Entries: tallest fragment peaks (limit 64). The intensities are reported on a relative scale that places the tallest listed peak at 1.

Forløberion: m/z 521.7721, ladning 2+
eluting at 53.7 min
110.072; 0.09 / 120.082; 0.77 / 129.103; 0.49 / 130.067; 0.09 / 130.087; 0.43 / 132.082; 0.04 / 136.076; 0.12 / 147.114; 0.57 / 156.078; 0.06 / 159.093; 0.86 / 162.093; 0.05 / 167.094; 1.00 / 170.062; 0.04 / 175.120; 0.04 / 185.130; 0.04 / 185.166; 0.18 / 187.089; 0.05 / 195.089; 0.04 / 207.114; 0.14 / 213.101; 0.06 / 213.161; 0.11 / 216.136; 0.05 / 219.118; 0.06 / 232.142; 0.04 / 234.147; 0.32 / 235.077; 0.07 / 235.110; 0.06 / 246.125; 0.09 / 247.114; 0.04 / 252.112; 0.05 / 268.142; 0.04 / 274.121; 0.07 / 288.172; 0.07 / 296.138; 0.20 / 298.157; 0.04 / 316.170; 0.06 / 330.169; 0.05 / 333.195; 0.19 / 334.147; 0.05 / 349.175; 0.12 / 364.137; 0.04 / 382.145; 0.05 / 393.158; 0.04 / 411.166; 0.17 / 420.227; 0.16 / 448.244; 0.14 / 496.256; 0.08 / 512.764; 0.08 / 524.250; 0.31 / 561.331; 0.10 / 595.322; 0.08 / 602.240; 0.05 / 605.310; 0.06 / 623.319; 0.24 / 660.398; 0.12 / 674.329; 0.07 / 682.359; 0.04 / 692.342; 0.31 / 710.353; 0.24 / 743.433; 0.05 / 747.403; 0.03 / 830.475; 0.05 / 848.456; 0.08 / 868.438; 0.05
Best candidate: H[Carbamidomethyl]TDLVSWK (prob. 70%); else [Carbamidomethyl]-HTDLVSWK (prob. 20%)
These differ only in where the modification sits.
Peak labels, assuming the first:
147.114 → y1
333.195 → y2
420.227 → y3
747.403 → y6
848.456 → y7
296.138 → b2
411.166 → b3
524.250 → b4
623.319 → b5
710.353 → b6
129.103 → y1-H2O
130.087 → y1-NH3
316.170 → y2-NH3
393.158 → b3-H2O
605.310 → b5-H2O
692.342 → b6-H2O
167.094 → a1
268.142 → a2
496.256 → a4
595.322 → a5
682.359 → a6
512.764 → p-H2O 2+
185.166 → LV-CO internal
213.161 → LV internal
246.125 → SW-CO internal
274.121 → SW internal
330.169 → TDL internal
110.072 → H immonium
159.093 → W immonium

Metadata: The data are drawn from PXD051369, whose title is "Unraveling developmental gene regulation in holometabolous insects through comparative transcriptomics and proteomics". Organism of origin: Bombyx mori. Conditions of this sample: material: whole animal; time: egg, freshly laid (white); stage: egg. The digestion used trypsin. Mass spectrometer: Orbitrap Exploris 480. Fragmentation method: HCD.